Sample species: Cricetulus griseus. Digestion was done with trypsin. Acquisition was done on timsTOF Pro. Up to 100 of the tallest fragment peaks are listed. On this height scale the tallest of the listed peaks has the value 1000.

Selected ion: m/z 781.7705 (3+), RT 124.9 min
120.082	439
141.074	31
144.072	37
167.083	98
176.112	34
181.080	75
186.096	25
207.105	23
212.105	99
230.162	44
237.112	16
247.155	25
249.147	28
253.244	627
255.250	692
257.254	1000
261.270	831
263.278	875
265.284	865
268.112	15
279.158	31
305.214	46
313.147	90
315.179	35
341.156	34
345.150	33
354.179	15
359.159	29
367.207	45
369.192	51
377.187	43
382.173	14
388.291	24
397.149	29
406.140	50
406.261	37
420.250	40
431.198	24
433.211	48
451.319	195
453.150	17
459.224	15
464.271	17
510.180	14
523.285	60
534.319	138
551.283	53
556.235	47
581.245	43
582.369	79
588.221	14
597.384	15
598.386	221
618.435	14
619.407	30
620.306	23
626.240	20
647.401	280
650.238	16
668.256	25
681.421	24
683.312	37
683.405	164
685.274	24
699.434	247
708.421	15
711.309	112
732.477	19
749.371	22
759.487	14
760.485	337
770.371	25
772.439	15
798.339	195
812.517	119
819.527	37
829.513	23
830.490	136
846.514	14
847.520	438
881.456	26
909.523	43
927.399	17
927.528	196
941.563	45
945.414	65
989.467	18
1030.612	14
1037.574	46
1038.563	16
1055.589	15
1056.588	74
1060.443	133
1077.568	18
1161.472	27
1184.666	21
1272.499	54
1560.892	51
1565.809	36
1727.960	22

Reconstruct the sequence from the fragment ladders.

Precursor at m/z 781.7705 and 3+, hence neutral mass 2342.290 Da.

y ions: C-terminus first, starting mass water plus a proton (19.018):
y1 451.319: +432.301 = K(+304.21)
y2 598.386: +147.067 = F
y3 699.434: +101.048 = T
y4 812.517: +113.083 = L/I
y5 941.563: +129.046 = E
y6 1056.588: +115.025 = D
What is left from the last y ion to MH+: 1286.71 = an unassigned stretch

b series from the N-terminal end, starting value H+ (1.007):
b1 406.261: +405.254 = T with the terminal +304.21
b2 534.319: +128.058 = Q
b3 647.401: +113.082 = L/I
b4 760.485: +113.084 = L/I
b5 847.520: +87.035 = S

Between the cleavages of b 847.520 and y 1056.588, by the precursor mass: 440.20 = an unassigned stretch

Combined: [TMTpro]-TQLLS[440.20]DELTFK[TMTpro]. These steps give only the mass of each gap. Mass does not tell L from I, so L stands for either.

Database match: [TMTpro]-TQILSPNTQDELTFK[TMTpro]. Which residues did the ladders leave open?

440.20 = PNTQ (calculated 440.202)
Its calculated mass is 2342.298 Da, and the precursor gives 2342.290.

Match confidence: very strong
Fragment ions:
mz,ion
120.082,Imm-F
847.520,b(5)
760.485,b(4)
647.401,b(3)
699.434,y(3)
598.386,y(2)
451.319,y(1)
534.319,b(2)
830.490,b(5)-NH3
812.517,y(4)
313.147,internal-PNT
1056.588,y(6)
556.235,internal-PNTQD
305.214,intact tag
941.563,y(5)
406.261,b(1)
819.527,a(5)
1565.809,y(11)-H2O
619.407,a(3)
685.274,internal-PNTQDE
681.421,y(3)-H2O
829.513,b(5)-H2O
Probable co-eluting peptide: [TMTpro]-DMC[Carbamidomethyl]SFDTEQPFTMK[TMTpro] [z=3] - b(2) 551.283, y(3) 683.405, b(3) 711.309, b(4) 798.339, y(5) 927.528, b(5) 945.414, y(6) 1055.589, b(6) 1060.443